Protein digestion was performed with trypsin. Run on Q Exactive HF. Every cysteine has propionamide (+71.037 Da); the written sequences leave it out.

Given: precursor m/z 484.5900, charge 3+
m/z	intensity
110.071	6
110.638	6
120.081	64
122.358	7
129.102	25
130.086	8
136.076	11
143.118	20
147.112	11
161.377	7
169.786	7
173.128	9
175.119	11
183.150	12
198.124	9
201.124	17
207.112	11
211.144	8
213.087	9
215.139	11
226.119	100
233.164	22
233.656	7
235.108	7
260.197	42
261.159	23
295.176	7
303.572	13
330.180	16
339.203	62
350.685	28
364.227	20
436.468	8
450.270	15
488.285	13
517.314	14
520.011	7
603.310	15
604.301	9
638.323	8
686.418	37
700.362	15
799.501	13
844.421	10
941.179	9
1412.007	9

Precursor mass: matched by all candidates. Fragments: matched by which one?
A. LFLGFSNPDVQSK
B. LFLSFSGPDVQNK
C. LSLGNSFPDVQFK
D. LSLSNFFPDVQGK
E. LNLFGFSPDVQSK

(B)

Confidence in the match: 99%
Assignments:
m/z 120.081: F immonium
m/z 129.102: y1-H2O
m/z 130.086: y1-NH3
m/z 147.112: y1
m/z 233.164: a2
m/z 261.159: b2
m/z 350.685: y6^2
m/z 488.285: y4
m/z 603.310: y5
m/z 700.362: y6
m/z 844.421: y8